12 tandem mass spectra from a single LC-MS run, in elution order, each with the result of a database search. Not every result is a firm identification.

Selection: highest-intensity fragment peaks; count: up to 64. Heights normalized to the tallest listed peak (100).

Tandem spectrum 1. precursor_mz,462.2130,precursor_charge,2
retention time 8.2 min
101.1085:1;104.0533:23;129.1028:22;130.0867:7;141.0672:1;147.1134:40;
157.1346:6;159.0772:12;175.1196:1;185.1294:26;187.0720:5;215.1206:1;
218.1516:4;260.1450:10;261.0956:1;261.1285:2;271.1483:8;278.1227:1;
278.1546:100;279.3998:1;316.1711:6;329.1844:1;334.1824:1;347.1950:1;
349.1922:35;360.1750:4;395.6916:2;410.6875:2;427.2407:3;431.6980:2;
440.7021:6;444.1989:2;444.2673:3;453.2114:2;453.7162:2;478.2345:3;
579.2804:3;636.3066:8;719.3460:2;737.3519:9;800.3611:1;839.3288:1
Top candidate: DATGTMEAK
Probability correct: 99%
Not ruled out: none found
Elemental formula: C36H62N10O16S | Bonds covered: 7 of 8 | Protein: Nucleic acid-binding protein, putative (DVU_2141, Q72A56) | Organism: Nitratidesulfovibrio vulgaris | Observed mass: 922.411 Da
Peak annotations: 101.1085 immonium K, 104.0533 immonium M, 129.1028 y1-H2O, 130.0867 y1-NH3, 147.1134 y1, 159.0772 a2, 187.0720 b2, 218.1516 y2, 329.1844 y3-H2O, 347.1950 y3, 360.1750 y7-H2O^2, 395.6916 y8-H2O^2, 453.2114 precursor-H2O^2, 453.7162 precursor-H2O^2+i, 478.2345 y4, 579.2804 y5, 636.3066 y6, 719.3460 y7-H2O, 737.3519 y7

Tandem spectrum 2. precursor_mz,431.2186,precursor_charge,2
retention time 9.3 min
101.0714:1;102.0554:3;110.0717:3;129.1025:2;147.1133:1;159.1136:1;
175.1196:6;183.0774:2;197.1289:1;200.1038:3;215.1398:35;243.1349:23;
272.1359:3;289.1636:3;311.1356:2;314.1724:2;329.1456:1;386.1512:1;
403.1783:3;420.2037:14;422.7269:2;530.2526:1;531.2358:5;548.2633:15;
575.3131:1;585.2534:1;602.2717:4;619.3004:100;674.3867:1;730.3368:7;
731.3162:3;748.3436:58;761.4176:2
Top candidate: IEAQMNR
Probability correct: 50%
Not ruled out: LEAQMNR (50%)
The sequence fits with Ile and with Leu.
Observed mass: 860.423 Da
Peak annotations (top candidate): 101.0714 immonium Q, 102.0554 immonium E, 175.1196 y1, 200.1038 int. AQ, 215.1398 a2, 243.1349 b2, 272.1359 y2-NH3, 289.1636 y2, 311.1356 int. EAQ-H2O, 314.1724 b3, 329.1456 int. EAQ, 403.1783 y3-NH3, 420.2037 y3, 530.2526 y4-H2O, 531.2358 y4-NH3, 548.2633 y4, 602.2717 y5-NH3, 619.3004 y5, 730.3368 y6-H2O, 731.3162 y6-NH3, 748.3436 y6

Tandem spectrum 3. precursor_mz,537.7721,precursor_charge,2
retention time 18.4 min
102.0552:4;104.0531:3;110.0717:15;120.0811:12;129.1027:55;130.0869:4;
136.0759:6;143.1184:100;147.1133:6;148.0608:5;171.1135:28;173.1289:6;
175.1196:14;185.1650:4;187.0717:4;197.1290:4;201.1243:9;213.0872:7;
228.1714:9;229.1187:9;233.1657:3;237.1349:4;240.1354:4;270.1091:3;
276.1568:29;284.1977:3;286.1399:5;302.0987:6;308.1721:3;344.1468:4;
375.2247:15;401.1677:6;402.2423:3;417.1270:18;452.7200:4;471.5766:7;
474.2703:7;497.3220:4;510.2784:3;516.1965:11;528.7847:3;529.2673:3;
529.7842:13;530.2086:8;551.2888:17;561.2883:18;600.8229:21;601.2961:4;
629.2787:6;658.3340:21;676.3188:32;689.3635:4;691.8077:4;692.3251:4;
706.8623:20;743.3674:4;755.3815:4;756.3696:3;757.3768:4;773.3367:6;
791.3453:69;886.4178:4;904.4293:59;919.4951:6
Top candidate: GIIDDGEVKE
Probability correct: 99%
Not ruled out: none found
Elemental formula: C45H75N11O19 | Bonds covered: 7 of 9 | Protein: S-adenosylmethionine decarboxylase proenzyme (speH, Q6LWX1) | Organism: Methanococcus maripaludis | Observed mass: 1073.530 Da
Peak annotations: 102.0552 immonium E, 143.1184 a2, 148.0608 y1, 171.1135 b2, 187.0717 int. GE, 201.1243 int. ID-CO, 228.1714 int. VK, 229.1187 int. ID, 276.1568 y2, 284.1977 b3, 286.1399 int. GEV, 302.0987 int. DGE, 344.1468 int. IDD, 375.2247 y3, 401.1677 int. IDDG, 417.1270 int. DDGE, 452.7200 y8^2, 561.2883 y5, 676.3188 y6, 773.3367 y7-H2O, 791.3453 y7, 886.4178 y8-H2O, 904.4293 y8

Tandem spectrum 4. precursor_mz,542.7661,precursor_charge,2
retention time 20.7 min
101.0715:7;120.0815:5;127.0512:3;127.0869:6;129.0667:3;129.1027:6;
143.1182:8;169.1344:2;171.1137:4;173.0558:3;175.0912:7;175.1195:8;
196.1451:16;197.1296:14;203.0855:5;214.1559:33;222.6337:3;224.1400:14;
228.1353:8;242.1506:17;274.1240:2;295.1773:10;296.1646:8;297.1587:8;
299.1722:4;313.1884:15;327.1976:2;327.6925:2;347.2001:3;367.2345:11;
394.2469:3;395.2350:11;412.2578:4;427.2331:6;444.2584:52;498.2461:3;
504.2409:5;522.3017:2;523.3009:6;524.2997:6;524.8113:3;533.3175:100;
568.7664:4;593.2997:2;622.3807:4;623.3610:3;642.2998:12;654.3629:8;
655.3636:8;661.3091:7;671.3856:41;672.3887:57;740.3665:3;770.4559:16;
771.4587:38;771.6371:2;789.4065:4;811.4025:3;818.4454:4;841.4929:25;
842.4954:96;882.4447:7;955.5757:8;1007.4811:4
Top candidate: AMAAFVM(ox)AEK
Probability correct: 90%
Not ruled out: none found
Elemental formula: C47H77N11O14S2 | Bonds covered: 4 of 9 | Protein: F420-dependent methylenetetrahydromethanopterin dehydrogenase (mtd, Q6M099) | Organism: Methanococcus maripaludis | Observed mass: 1083.518 Da
Peak annotations: 120.0815 immonium F, 129.1027 y1-H2O, 175.0912 a2, 203.0855 b2, 274.1240 b3, 498.2461 y9-H2O^2, 593.2997 y5, 740.3665 y6, 811.4025 y7, 818.4454 y8-CH4SO, 882.4447 y8
Likely also present: QLAVQVPTAR [z=2] - 175.1195 y1, 242.1506 b2, 313.1884 b3, 412.2578 b4, 444.2584 y4, 671.3856 y6, 770.4559 y7, 841.4929 y8

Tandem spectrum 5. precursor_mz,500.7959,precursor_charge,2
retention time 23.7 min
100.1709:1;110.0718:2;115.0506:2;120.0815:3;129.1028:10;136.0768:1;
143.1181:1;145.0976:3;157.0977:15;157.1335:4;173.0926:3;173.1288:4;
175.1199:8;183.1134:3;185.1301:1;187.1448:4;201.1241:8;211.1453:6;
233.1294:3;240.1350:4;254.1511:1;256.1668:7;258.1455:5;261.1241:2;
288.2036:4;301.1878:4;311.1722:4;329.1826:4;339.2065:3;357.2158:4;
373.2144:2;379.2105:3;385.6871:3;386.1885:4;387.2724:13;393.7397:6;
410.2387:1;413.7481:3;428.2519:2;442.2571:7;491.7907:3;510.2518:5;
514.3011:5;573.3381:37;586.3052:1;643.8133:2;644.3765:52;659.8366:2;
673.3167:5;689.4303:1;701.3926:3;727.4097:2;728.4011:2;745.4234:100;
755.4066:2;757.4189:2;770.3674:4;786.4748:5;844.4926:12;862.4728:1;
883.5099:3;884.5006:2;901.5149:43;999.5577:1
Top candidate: VGVTAADVLR
Probability correct: 99%
Not ruled out: none found
Elemental formula: C43H77N13O14 | Bonds covered: 8 of 9 | Protein: DNA-binding protein (DVU_2251, Q729U7) | Organism: Nitratidesulfovibrio vulgaris | Observed mass: 999.577 Da
Peak annotations: 129.1028 a2, 145.0976 int. TA-CO, 157.0977 b2, 173.0926 int. TA, 173.1288 int. VT-CO, 175.1199 y1, 183.1134 int. VT-H2O, 201.1241 int. VT, 240.1350 int. GVT-H2O, 256.1668 b3, 258.1455 int. GVT, 288.2036 y2, 329.1826 int. GVTA, 339.2065 b4-H2O, 357.2158 b4, 373.2144 y7^2, 387.2724 y3, 410.2387 b5-H2O, 413.7481 y8-H2O^2, 428.2519 b5, 442.2571 y9-H2O^2, 491.7907 precursor-H2O^2, 573.3381 y5, 644.3765 y6, 727.4097 y7-H2O, 728.4011 y7-NH3, 745.4234 y7, 844.4926 y8, 883.5099 y9-H2O, 901.5149 y9
Likely also present: GGDPYMFGR [z=2] - 115.0506 b2, 379.2105 y3, 510.2518 y4, 673.3167 y5, 770.3674 y6

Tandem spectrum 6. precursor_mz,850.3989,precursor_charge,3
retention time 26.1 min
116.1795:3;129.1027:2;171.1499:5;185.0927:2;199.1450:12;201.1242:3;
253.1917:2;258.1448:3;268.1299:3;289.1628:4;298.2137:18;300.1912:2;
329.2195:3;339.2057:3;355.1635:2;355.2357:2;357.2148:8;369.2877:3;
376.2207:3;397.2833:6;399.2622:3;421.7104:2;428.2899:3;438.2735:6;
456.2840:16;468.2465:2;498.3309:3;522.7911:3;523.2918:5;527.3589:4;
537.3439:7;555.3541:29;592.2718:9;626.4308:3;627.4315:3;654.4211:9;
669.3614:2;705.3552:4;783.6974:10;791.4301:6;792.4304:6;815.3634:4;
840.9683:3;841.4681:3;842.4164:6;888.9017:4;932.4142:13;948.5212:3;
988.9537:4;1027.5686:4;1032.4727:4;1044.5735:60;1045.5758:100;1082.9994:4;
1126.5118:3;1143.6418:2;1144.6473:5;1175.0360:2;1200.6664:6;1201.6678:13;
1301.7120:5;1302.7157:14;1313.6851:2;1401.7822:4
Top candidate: LSPSTSISFNEESNDVHISTDGGR
Probability correct: 90%
Not ruled out: none found
Elemental formula: C105H165N31O43 | Bonds covered: 12 of 23 | Protein: DNA-directed RNA polymerase subunit beta (rpoB1, Q6LXI9) | Organism: Methanococcus maripaludis | Observed mass: 2548.175 Da
Peak annotations: 201.1242 b2, 289.1628 y3, 421.7104 y8^2, 468.2465 b5-H2O, 592.2718 y6, 705.3552 y7, 783.6974 y22^3, 815.3634 y15^2, 842.4164 y8, 888.9017 y16^2, 932.4142 y17^2, 988.9537 y18^2, 1032.4727 y19^2, 1082.9994 y20^2, 1126.5118 y21^2, 1175.0360 y22^2
Likely also present: VVVVTGVPGVGGTTVTQK [z=2] - 199.1450 b2, 298.2137 b3, 376.2207 y3, 397.2833 b4, 498.3309 b5, 555.3541 b6, 654.4211 b7, 791.4301 y8, 1044.5735 y11, 1143.6418 y12, 1200.6664 y13, 1301.7120 y14

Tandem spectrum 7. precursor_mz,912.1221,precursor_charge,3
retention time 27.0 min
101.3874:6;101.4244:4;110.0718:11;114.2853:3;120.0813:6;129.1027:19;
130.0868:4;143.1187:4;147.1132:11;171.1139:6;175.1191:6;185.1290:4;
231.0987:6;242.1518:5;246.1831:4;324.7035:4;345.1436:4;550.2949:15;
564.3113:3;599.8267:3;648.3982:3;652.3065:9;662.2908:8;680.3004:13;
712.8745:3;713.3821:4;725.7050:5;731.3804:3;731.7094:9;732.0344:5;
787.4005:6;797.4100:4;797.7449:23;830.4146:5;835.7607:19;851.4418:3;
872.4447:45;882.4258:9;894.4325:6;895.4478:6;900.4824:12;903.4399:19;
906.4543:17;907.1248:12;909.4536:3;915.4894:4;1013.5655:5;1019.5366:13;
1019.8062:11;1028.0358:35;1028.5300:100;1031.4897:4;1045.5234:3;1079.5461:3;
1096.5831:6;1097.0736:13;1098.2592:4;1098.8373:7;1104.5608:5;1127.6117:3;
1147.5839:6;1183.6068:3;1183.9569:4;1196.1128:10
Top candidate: TENPTHPEQYLPIDQHADRIFGR
Probability correct: 90%
Not ruled out: none found
Elemental formula: C120H180N36O38 | Bonds covered: 8 of 22 | Protein: DNA-binding protein, putative (DVU_0682, Q72E96) | Organism: Nitratidesulfovibrio vulgaris | Observed mass: 2733.344 Da
Peak annotations: 110.0718 immonium H, 120.0813 immonium F, 175.1191 y1, 231.0987 b2, 324.7035 y5^2, 345.1436 b3, 550.2949 y9^2, 648.3982 y5, 652.3065 a6, 662.2908 b6-H2O, 680.3004 b6, 712.8745 y12^2, 713.3821 y12^2+i, 797.4100 y20^3, 882.4258 b15^2, 906.4543 precursor-NH3^3, 1019.5366 y17-NH3^2, 1028.0358 y17^2

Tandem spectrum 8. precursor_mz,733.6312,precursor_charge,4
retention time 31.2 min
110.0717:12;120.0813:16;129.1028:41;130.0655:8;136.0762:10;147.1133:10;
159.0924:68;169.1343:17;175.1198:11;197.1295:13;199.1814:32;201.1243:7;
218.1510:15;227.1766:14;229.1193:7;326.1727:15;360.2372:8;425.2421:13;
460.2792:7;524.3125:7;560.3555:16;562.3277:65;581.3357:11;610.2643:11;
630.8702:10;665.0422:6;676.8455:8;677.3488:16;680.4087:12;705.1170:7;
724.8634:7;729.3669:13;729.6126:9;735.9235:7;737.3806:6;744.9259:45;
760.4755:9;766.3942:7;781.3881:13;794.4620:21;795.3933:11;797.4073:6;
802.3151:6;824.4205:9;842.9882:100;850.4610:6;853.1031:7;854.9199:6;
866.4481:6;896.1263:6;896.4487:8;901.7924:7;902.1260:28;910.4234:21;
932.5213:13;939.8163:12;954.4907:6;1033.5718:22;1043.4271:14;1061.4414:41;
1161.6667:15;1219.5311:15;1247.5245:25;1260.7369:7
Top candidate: AMEAHFDTTGWPVEVVKTGDSISIGKR
Probability correct: 99%
Not ruled out: none found
Elemental formula: C129H203N35O41S | Bonds covered: 13 of 26 | Protein: Rubredoxin-oxygen oxidoreductase (roO, Q726B7) | Organism: Nitratidesulfovibrio vulgaris | Observed mass: 2930.496 Da
Peak annotations: 110.0717 immonium H, 120.0813 immonium F, 159.0924 immonium W, 169.1343 int. PV-CO, 175.1198 y1, 197.1295 int. PV, 201.1243 int. SI, 229.1193 int. VE, 326.1727 int. PVE, 360.2372 y3, 425.2421 int. PVEV, 524.3125 int. PVEVV, 560.3555 y5, 562.3277 y16^3, 581.3357 y11^2, 630.8702 y12^2, 680.4087 y13^2, 729.3669 precursor-NH3^4, 729.6126 precursor-NH3^4+i, 735.9235 y14-H2O^2, 744.9259 y14^2, 760.4755 y7, 794.4620 y15^2, 842.9882 y16^2, 932.5213 y9, 1033.5718 y10, 1043.4271 b10-H2O, 1061.4414 b10, 1161.6667 y11, 1219.5311 a11, 1247.5245 b11, 1260.7369 y12

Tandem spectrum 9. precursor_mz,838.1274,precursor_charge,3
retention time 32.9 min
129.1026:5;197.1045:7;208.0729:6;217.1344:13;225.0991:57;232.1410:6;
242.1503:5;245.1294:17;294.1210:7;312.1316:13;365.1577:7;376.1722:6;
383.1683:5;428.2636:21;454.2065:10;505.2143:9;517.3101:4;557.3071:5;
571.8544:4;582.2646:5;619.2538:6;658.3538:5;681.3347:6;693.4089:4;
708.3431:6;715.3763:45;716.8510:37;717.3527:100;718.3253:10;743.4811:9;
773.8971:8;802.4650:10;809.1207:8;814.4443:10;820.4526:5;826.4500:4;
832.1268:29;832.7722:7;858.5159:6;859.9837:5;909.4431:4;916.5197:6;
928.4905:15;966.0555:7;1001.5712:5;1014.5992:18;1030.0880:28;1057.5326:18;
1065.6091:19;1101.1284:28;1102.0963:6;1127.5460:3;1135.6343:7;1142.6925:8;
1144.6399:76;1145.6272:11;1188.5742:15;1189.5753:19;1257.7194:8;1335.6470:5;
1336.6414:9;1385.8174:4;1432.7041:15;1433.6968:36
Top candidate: SHSAAGAVIDFAKDKGVDLIVVGSR
Probability correct: 99%
Not ruled out: none found
Elemental formula: C110H182N32O35 | Bonds covered: 16 of 24 | Protein: Universal stress protein family (DVU_2100, Q72A97) | Organism: Nitratidesulfovibrio vulgaris | Observed mass: 2511.360 Da
Peak annotations: 197.1045 a2, 225.0991 b2, 294.1210 b3-H2O, 312.1316 b3, 365.1577 b4-H2O, 383.1683 b4, 454.2065 b5, 517.3101 y5, 571.8544 y11^2, 582.2646 b7, 681.3347 b8, 693.4089 y13^2, 743.4811 y7, 802.4650 y15^2, 832.1268 precursor-H2O^3, 858.5159 y8, 859.9837 y16^2, 909.4431 b10, 916.5197 y17^2, 966.0555 y18^2, 1001.5712 y19^2, 1014.5992 y10, 1030.0880 y20^2, 1065.6091 y21^2, 1101.1284 y22^2, 1127.5460 b12, 1135.6343 y23-H2O^2, 1142.6925 y11, 1144.6399 y23^2, 1257.7194 y12, 1385.8174 y13
Likely also present: GAIPFMENVGTEPVGR [z=2] - 232.1410 y2, 242.1503 b3, 428.2636 y4, 557.3071 y5, 658.3538 y6, 715.3763 y7, 814.4443 y8, 928.4905 y9, 1057.5326 y10, 1188.5742 y11, 1335.6470 y12, 1432.7041 y13

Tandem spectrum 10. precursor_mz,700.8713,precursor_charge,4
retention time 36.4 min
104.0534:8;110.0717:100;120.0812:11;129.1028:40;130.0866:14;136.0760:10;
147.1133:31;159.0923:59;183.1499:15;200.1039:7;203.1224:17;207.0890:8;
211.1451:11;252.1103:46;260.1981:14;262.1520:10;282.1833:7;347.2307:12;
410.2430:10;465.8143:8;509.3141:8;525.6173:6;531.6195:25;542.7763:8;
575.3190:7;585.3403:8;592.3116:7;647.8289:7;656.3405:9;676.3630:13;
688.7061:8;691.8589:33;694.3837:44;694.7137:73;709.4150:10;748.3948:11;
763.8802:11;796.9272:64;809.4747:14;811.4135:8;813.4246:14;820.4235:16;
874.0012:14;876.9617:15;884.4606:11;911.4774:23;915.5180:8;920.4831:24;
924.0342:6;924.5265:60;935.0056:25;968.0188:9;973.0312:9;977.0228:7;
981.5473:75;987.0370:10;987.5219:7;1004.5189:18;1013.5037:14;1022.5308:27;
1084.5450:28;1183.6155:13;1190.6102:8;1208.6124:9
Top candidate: GVVSVHIDQSWPLAQVAEAHTALESR
Probability correct: 99%
Not ruled out: none found
Elemental formula: C123H194N36O39 | Bonds covered: 13 of 25 | Protein: Quinone oxidoreductase (qor, Q727V0) | Organism: Nitratidesulfovibrio vulgaris | Observed mass: 2799.456 Da
Peak annotations: 110.0717 immonium H, 129.1028 a2, 159.0923 immonium W, 183.1499 int. PL-CO, 200.1039 int. AQ, 211.1451 int. PL, 262.1520 y2, 282.1833 int. PLA, 410.2430 int. PLAQ, 509.3141 int. PLAQV, 531.6195 y15^3, 542.7763 y10^2, 575.3190 y5, 592.3116 y11^2, 647.8289 y12-NH3^2, 656.3405 y12^2, 676.3630 y6, 691.8589 y13^2, 748.3948 y14^2, 796.9272 y15^2, 813.4246 y7, 884.4606 y8, 1004.5189 b10-H2O, 1013.5037 y9, 1022.5308 b10, 1084.5450 y10, 1183.6155 y11, 1190.6102 b11-H2O, 1208.6124 b11

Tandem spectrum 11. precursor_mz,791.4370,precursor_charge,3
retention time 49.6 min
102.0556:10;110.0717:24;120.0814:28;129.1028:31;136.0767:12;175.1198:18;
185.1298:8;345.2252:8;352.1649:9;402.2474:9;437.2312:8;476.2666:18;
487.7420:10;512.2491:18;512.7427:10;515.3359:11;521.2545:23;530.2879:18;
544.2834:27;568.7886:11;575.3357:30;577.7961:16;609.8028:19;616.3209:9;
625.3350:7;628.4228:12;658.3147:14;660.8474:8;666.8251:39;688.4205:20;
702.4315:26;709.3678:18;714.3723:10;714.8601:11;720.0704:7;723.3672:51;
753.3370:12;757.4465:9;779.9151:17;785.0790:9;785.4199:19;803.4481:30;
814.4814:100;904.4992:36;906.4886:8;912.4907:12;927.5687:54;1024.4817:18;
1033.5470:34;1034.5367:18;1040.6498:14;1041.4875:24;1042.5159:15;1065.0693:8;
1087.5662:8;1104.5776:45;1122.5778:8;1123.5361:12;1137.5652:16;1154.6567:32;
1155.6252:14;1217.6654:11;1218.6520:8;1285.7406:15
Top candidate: VDHEKLDHLMNLIGELIINR
Probability correct: 99%
Not ruled out: none found
Elemental formula: C104H174N30O31S | Bonds covered: 12 of 19 | Protein: Chemotaxis protein CheA (cheA-3, Q72AC5) | Organism: Nitratidesulfovibrio vulgaris | Observed mass: 2371.289 Da
Peak annotations: 102.0556 immonium E, 110.0717 immonium H, 175.1198 y1, 352.1649 b3, 402.2474 y3, 487.7420 b8^2, 515.3359 y4, 544.2834 b9^2, 609.8028 b10^2, 628.4228 y5, 658.3147 b11-NH3^2, 666.8251 b11^2, 714.3723 b12-H2O^2, 714.8601 b12-NH3^2, 720.0704 y18^3, 723.3672 b12^2, 779.9151 b13^2, 785.4199 precursor-H2O^3, 814.4814 y7, 927.5687 y8, 1040.6498 y9, 1087.5662 b9, 1285.7406 y11
Likely also present: QNAVDRLDEILAETDIVMVAR [z=3] - 345.2252 y3, 476.2666 y4, 575.3357 y5, 688.4205 y6, 803.4481 y7, 904.4992 y8, 1033.5470 y9, 1104.5776 y10, 1217.6654 y11

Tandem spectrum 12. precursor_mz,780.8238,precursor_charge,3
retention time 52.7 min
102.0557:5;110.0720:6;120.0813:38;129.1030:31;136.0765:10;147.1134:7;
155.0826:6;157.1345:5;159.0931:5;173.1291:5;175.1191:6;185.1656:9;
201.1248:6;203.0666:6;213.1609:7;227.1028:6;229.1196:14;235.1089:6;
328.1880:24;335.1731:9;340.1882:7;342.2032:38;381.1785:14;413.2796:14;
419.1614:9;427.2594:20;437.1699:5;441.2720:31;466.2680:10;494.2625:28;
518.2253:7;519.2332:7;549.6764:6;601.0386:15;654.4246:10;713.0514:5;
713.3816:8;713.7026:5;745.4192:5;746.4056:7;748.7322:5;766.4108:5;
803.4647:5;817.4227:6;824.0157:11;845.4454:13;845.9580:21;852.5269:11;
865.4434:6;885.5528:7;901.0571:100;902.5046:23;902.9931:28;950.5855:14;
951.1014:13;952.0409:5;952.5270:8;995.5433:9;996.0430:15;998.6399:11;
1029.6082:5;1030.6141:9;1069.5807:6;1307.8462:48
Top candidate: IDLVVPGPELPLVLGLKEALVR
Probability correct: 90%
Not ruled out: none found
Elemental formula: C110H190N26O29 | Bonds covered: 10 of 21 | Protein: Phosphoribosylamine--glycine ligase (purD, Q72ET0) | Organism: Nitratidesulfovibrio vulgaris | Observed mass: 2339.450 Da
Peak annotations: 102.0557 immonium E, 175.1191 y1, 201.1248 a2, 229.1196 b2, 328.1880 int. DLV, 340.1882 int. PEL, 342.2032 b3, 381.1785 int. PGPE, 413.2796 a4, 427.2594 int. DLVV, 441.2720 b4, 494.2625 int. PGPEL, 654.4246 y12^2, 824.0157 y15^2, 852.5269 y16^2, 885.5528 y8, 901.0571 y17^2, 902.5046 b9-H2O, 950.5855 y18^2, 998.6399 y9, 1307.8462 y12

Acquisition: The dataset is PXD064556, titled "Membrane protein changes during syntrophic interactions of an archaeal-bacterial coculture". The study covers Nitratidesulfovibrio vulgaris str. Hildenborough and Methanococcus maripaludis S2. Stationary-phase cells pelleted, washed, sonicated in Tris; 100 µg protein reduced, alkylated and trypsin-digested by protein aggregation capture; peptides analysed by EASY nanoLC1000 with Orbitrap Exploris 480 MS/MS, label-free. Experimental condition: material: whole cells; medium: CCMA medium, anaerobic, 37 °C; time: stationary phase. Cleavage enzyme: trypsin. Recorded with HCD fragmentation (instrument: Orbitrap Exploris 480).